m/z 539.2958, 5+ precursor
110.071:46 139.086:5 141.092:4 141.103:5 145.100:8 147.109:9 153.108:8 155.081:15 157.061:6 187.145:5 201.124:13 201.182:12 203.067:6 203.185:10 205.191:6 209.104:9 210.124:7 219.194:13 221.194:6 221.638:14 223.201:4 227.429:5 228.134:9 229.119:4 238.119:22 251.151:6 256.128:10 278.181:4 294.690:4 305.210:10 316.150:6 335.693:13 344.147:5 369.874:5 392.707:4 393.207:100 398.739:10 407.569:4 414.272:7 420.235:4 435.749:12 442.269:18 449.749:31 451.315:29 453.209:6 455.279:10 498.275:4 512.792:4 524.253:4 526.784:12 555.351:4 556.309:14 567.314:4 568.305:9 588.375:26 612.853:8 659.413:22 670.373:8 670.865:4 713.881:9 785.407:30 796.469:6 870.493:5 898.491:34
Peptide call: (+304.21)-HLDDLPGTLSDLSDLHAHK(+304.21) (confidence 99%)
Mods: an iTRAQ 8-plex tag on the N-terminus and an iTRAQ 8-plex tag on K19; Molecular formula: C104[13C]14H190N32[15N]2O37; Calculated monoisotopic mass: 2691.4442 Da; Neutral mass: 2691.443 Da
Peak labels:
- 451.315: y1
- 588.375: y2
- 294.690: y2²⁺
- 659.413: y3
- 796.469: y4
- 398.739: y4²⁺
- 455.279: y5²⁺
- 512.792: y6²⁺
- 556.309: y7²⁺
- 612.853: y8²⁺
- 713.881: y10²⁺
- 442.269: b1
- 221.638: b1²⁺
- 555.351: b2
- 278.181: b2²⁺
- 670.373: b3
- 335.693: b3²⁺
- 785.407: b4
- 393.207: b4²⁺
- 898.491: b5
- 449.749: b5²⁺
- 498.275: b6²⁺
- 526.784: b7²⁺
- 568.305: b8-H2O²⁺
- 414.272: a1
- 870.493: a5
- 155.081: internal-PG
- 201.124: internal-LS
- 203.067: internal-SD
- 209.104: internal-HA
- 229.119: internal-LD
- 238.119: internal-PGT-H2O
- 251.151: internal-LH
- 256.128: internal-PGT
- 316.150: internal-LSD
- 453.209: internal-SDLH
- 110.071: imm. H
- 305.210: whole tag

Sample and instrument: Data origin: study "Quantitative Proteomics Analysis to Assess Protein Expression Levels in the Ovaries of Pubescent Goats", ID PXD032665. The sample was sourced from Capra hircus. The sample: strain: Anhui white goat; material: ovary; itraq mix: prepubertal and pubertal ovaries. enzyme=trypsin. Run on Q Exactive HF.